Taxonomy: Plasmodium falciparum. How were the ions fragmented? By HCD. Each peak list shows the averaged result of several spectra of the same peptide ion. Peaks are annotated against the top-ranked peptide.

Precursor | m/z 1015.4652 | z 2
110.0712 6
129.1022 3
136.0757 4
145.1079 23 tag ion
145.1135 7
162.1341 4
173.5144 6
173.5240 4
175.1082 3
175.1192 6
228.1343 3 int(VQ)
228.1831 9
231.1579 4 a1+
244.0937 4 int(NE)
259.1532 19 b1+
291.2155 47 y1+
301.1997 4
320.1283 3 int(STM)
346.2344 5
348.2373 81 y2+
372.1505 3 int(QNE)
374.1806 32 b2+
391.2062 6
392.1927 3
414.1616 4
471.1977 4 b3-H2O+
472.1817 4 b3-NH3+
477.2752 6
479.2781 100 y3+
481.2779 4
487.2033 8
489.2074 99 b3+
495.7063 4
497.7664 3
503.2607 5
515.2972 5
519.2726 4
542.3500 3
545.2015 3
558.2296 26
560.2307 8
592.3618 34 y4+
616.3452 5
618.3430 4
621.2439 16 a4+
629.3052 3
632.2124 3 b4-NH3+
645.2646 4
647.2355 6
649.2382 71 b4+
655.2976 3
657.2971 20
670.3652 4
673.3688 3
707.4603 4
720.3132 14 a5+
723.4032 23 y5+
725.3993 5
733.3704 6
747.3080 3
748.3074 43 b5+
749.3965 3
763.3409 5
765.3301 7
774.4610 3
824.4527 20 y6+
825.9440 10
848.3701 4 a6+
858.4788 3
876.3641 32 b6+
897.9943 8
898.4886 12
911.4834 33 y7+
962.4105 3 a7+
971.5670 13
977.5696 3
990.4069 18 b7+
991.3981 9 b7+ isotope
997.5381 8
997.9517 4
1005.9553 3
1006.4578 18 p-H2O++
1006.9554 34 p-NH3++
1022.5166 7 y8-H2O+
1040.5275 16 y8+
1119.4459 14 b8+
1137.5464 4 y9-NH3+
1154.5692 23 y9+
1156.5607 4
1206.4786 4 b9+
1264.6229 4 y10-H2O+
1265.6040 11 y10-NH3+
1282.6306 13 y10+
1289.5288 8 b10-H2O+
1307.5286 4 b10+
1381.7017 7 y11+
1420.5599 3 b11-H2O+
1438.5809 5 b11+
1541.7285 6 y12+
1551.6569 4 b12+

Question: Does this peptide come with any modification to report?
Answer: Yes; an iTRAQ 4-plex tag on the N-terminus, carbamidomethylation on C4 and an iTRAQ 4-plex tag on K15.

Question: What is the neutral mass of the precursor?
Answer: With 1.00728 as the proton mass, (m/z − 1.00728) × 2 = 2028.916 Da.

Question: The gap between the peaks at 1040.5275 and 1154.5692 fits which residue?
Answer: With a residue mass of 114.0429, asparagine (N) matches the gap of 114.0417.

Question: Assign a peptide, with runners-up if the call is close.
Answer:
* (itraq4)-NDDC(cam)VQNESTMIMGK(itraq4)	confident

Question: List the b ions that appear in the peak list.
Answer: b1, b2, b3, b4, b5, b6, b7, b8, b9, b10, b11 and b12.

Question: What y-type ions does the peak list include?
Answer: y1, y2, y3, y4, y5, y6, y7, y8, y9, y10, y11 and y12.

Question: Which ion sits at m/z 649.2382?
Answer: The ion at m/z 649.2382 is b4+, corresponding to the first 4 residues (NDDC), charge 1+.